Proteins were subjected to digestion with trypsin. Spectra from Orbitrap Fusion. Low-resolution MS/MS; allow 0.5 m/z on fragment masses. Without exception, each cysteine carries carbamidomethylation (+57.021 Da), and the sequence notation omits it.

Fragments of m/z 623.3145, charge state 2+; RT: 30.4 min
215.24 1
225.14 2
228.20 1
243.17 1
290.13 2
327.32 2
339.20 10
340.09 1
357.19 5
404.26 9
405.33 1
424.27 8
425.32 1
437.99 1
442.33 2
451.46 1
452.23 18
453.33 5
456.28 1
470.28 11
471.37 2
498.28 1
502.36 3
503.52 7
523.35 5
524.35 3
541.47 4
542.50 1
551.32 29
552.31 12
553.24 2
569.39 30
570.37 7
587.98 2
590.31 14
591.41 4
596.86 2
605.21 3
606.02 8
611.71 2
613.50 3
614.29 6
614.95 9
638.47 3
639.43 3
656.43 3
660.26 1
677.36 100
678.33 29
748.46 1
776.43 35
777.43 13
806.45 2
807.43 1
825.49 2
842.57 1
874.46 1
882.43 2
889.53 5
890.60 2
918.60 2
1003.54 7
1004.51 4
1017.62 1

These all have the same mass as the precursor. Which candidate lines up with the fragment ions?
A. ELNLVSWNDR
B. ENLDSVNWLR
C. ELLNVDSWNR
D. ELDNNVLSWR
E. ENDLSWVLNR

Chosen: A (ELNLVSWNDR). Per candidate, the matched b and y ions number 15 for A, 3 for B, 9 for C, 4 for D and 0 for E.

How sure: 99%
Assignments: 404.26 y3; 590.31 y4; 677.36 y5; 776.43 y6; 889.53 y7; 1003.54 y8; 502.36 y8^2; 357.19 b3; 470.28 b4; 569.39 b5; 656.43 b6; 339.20 b3-18; 452.23 b4-18; 551.32 b5-18; 638.47 b6-18; 442.33 a4; 541.47 a5; 405.33 y3 M+1; 471.37 b4 M+1; 570.37 b5 M+1; 591.41 y4 M+1; 678.33 y5 M+1; 777.43 y6 M+1; 890.60 y7 M+1; 1004.51 y8 M+1